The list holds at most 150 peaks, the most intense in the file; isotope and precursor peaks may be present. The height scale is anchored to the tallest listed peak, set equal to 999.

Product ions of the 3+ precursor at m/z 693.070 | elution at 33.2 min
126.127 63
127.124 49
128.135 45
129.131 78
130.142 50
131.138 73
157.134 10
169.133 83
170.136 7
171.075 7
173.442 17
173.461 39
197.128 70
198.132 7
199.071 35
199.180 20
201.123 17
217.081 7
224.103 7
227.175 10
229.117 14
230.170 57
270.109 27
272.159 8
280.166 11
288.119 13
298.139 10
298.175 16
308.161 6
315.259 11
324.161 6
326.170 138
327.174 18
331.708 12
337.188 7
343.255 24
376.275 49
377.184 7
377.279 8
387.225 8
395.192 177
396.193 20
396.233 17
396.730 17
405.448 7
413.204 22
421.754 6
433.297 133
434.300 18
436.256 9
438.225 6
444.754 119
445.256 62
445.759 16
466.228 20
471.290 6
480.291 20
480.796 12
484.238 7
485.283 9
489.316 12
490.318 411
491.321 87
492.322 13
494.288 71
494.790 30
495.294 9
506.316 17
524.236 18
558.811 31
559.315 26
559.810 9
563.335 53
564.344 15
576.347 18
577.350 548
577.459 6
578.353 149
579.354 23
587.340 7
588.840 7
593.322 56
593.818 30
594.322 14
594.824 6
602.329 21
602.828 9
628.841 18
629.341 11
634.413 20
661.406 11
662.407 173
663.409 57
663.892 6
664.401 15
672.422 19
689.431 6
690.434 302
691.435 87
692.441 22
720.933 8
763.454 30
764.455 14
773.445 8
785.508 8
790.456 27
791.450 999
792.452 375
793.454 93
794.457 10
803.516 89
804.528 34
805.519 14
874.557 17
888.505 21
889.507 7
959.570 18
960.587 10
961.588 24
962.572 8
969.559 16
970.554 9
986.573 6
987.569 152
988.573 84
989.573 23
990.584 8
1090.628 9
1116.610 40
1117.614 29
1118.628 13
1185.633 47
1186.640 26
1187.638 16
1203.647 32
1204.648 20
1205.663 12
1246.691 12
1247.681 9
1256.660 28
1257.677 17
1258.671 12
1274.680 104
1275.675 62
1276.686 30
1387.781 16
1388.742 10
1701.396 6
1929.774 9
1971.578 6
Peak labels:
376.275 y1
433.297 y2
490.318 y3
577.350 y4
690.434 y5
803.516 y6
874.557 y7
961.588 y8
1090.628 y9
343.255 b1
506.316 b2
563.335 b3
662.407 b4
791.450 b5
888.505 b6
987.569 b7
1116.610 b8
1203.647 b9
1274.680 b10
1387.781 b11
672.422 y5-H2O
785.508 y6-H2O
773.445 b5-H2O
969.559 b7-H2O
1185.633 b9-H2O
1256.660 b10-H2O
315.259 a1
634.413 a4
763.454 a5
959.570 a7
1246.691 a10
169.133 int(PV-CO)
197.128 int(PV)
199.071 int(ES-H2O)
199.180 int(IL-CO)
201.123 int(LS)
217.081 int(ES)
227.175 int(IL)
229.117 int(VE)
270.109 int(ESA-H2O)
272.159 int(SAI)
288.119 int(ESA)
308.161 int(VEP-H2O)
326.170 int(VEP)
413.204 int(PVES)
484.238 int(PVESA)
230.170 tag ion
126.127 reporter
127.124 reporter
128.135 reporter
129.131 reporter
130.142 reporter
131.138 reporter
170.136 int(PV-CO) isotope
198.132 int(PV) isotope
327.174 int(VEP) isotope
377.279 y1 isotope
434.300 y2 isotope
491.321 y3 isotope
492.322 y3 2nd isotope
578.353 y4 isotope
579.354 y4 2nd isotope
663.409 b4 isotope
691.435 y5 isotope
692.441 y5 2nd isotope
764.455 a5 isotope
792.452 b5 isotope
793.454 b5 2nd isotope
794.457 b5 3rd isotope
889.507 b6 isotope
970.554 b7-H2O isotope
988.573 b7 isotope
989.573 b7 2nd isotope
990.584 b7 3rd isotope
1117.614 b8 isotope
1186.640 b9-H2O isotope
1187.638 b9-H2O 2nd isotope
1204.648 b9 isotope
1275.675 b10 isotope
1276.686 b10 2nd isotope
Peptide call: [+229.1629]-LYGVEPVESAILSGGK[+229.1629]
Match confidence: 99%
PTMs: a TMT 6/10/11-plex tag on the N-terminus and a TMT 6/10/11-plex tag on K16
Elemental formula: C89[13C]8H159N19[15N]2O28
Share of listed intensity explained: 81%
Bonds covered: 15 of 15
Neutral mass: 2076.188 Da
Order taken from the database: none

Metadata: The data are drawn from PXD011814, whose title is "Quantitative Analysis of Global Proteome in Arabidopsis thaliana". The specimen is from Arabidopsis thaliana. The proteins had been digested by trypsin. Mass spectrometer: Q Exactive. Fragmentation method: HCD.